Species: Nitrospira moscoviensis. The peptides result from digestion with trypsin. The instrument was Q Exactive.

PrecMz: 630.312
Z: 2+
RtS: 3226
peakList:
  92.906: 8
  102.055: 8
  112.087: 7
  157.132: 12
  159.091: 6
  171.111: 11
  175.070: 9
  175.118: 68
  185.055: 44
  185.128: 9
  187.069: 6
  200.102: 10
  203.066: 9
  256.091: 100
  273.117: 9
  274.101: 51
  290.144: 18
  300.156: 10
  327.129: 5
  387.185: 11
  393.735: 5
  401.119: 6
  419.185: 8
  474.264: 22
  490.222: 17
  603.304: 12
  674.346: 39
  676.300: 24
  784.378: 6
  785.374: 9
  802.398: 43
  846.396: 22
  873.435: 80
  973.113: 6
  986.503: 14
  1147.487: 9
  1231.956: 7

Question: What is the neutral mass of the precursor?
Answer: Mass (neutral) 1258.609 Da, computed as (m/z − 1.00728) × 2.

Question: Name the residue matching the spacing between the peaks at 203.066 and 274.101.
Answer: The distance between the peaks is 71.035, which fits the residue mass of alanine (A), 71.037.

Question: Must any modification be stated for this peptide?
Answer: No modifications to list.

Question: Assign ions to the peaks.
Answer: {"175.12": "y1 +R", "290.14": "y2 +D", "474.26": "y4 +AL", "603.30": "y5 +E", "674.35": "y6 +A", "802.40": "y7 +Q", "873.44": "y8 +A", "203.07": "b2 +DS", "274.10": "b3 +A", "387.19": "b4 +L", "273.12": "y2-17", "785.37": "y7-17", "185.06": "b2-18", "256.09": "b3-18", "175.07": "a2", "157.13": "int AL-28", "185.13": "int AL", "200.10": "int AQ", "102.06": "Imm-E", "112.09": "Imm-R-17"}

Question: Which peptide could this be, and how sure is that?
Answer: DSALAQAEALDR 0.99
Probable second peptide in the scan: IGEDGLWAEDR, 2+, precursor 630.79. Ions: b2 171.11, b3 300.16, y3 419.19, y4 490.22, y5 676.30, y10 1147.49